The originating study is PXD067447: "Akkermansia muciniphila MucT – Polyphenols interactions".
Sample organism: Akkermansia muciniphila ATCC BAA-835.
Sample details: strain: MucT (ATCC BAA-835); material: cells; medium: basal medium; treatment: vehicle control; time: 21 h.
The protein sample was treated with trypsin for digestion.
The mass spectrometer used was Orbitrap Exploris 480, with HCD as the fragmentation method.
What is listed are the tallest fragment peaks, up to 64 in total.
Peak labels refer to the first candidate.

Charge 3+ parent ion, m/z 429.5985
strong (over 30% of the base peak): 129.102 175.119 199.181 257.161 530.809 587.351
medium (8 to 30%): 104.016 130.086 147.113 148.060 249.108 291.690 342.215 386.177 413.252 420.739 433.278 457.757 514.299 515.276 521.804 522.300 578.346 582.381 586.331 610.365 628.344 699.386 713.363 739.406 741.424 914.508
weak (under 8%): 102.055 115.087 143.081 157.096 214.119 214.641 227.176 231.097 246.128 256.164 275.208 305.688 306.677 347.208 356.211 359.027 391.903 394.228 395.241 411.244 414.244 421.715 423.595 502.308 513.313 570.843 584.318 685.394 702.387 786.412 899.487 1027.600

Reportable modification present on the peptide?
None.

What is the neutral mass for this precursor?
1285.774 Da, calculated as (m/z − 1.00728) × 3.

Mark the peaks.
{"y1 +K": 147.113, "y2 +K": 275.208, "y4 +AS": 433.278, "y9++": 530.809, "y10++ +I": 587.351, "y10+++": 391.903, "b2 +II": 227.176, "b10++": 570.843, "y1-H2O": 129.102, "y1-NH3": 130.086, "y9-H2O++": 521.804, "y9-NH3++": 522.300, "y10-H2O++": 578.346, "a2": 199.181, "parent-H2O+++": 423.595, "RKE internal": 414.244, "VRKE internal": 513.313, "immonium E": 102.055}

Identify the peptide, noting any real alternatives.
IIVRKEDASKK, 99%